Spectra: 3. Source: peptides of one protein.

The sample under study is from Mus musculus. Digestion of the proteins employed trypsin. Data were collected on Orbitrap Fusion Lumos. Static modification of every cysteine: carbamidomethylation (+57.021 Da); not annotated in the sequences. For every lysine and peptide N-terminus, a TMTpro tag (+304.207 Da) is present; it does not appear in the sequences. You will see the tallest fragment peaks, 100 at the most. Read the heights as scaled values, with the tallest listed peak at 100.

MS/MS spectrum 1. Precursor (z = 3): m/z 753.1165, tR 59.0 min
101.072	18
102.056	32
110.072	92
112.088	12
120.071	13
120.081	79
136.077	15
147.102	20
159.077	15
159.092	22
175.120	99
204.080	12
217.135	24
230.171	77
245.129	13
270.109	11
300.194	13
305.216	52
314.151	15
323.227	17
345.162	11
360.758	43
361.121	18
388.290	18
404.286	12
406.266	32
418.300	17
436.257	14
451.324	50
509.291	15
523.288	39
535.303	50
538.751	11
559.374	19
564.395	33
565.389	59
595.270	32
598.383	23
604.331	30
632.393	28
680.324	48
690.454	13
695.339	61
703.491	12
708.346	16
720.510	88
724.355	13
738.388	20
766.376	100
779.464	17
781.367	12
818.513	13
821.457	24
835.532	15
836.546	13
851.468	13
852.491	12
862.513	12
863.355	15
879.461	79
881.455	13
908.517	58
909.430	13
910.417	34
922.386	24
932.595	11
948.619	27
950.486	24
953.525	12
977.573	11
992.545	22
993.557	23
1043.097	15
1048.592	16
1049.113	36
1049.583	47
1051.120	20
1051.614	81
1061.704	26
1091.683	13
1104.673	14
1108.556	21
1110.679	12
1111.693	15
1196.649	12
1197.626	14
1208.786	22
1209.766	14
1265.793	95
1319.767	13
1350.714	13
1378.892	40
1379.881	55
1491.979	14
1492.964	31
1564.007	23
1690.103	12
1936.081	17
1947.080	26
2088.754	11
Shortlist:
- TECALLGFLLDLKR [secure]
Peaks accounted for: 102.056 immonium E, 112.088 immonium R-NH3, 120.081 immonium F, 175.120 y1, 305.216 intact tag, 345.162 CAL internal, 360.758 y3++, 361.121 ECA internal, 406.266 b1, 535.303 b2, 695.339 b3, 703.491 y3-NH3, 720.510 y3, 766.376 b4, 818.513 y4-NH3, 835.532 y4, 851.468 a5, 879.461 b5, 948.619 y5, 992.545 b6, 993.557 b6 isotope, 1049.583 b7, 1061.704 y6, 1196.649 b8, 1208.786 y7, 1265.793 y8, 1378.892 y9, 1491.979 y10

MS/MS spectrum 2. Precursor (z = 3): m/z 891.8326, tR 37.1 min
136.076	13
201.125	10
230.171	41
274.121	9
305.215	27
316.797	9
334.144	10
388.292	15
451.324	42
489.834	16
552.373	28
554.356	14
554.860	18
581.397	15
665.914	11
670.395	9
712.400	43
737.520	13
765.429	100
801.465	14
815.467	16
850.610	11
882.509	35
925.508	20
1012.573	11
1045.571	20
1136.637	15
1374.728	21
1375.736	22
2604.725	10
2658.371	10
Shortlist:
- KIQESYGDVYGICTK [secure]
Peaks accounted for: 136.076 immonium Y, 274.121 IC internal, 305.215 intact tag, 451.324 y1, 489.834 b3++, 552.373 y2, 554.356 b4++, 554.860 b4++ isotope, 670.395 b6-H2O++, 712.400 y3, 737.520 b1, 765.429 b8++, 850.610 b2, 882.509 y5, 1045.571 y6

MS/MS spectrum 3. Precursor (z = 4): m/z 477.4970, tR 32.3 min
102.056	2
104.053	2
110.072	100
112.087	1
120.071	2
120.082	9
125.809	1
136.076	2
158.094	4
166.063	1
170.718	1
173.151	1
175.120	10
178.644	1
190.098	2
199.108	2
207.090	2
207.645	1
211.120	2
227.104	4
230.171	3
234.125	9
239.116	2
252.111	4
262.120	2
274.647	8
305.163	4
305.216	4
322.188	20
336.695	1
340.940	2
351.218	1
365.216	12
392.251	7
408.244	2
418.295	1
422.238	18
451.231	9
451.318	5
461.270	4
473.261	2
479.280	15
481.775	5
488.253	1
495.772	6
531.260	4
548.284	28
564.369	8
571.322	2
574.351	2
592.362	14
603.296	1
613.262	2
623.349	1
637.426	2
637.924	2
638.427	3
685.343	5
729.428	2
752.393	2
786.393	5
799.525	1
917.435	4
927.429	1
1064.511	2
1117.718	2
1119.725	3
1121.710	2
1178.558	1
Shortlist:
- SSIHNFMTHPEFR [secure]
Peaks accounted for: 102.056 immonium E, 104.053 immonium M, 110.072 immonium H, 112.087 immonium R-NH3, 120.082 immonium F, 158.094 y1-NH3, 175.120 y1, 199.108 PE-CO internal, 211.120 TH-CO internal, 227.104 PE internal, 234.125 NF-CO internal, 239.116 TH internal, 252.111 HN internal, 262.120 NF internal, 274.647 y4++, 305.163 y2-NH3, 305.216 intact tag, 322.188 y2, 365.216 b4++, 392.251 b1, 422.238 b5++, 451.231 y3, 461.270 b2-H2O, 479.280 b2, 495.772 b6++, 531.260 y4-NH3, 548.284 y4, 564.369 a3, 574.351 b3-H2O, 592.362 b3, 685.343 y5, 729.428 b4, 786.393 y6, 917.435 y7, 1064.511 y8, 1178.558 y9

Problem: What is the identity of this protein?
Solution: Plasma membrane calcium-transporting ATPase 1 (Atp2b1, G5E829).

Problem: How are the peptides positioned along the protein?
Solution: KIQESYGDVYGICTK (48-62), TECALLGFLLDLKR (545-558), SSIHNFMTHPEFR (1139-1151).

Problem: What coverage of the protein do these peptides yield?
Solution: 3% of the sequence (42 out of 1220 residues).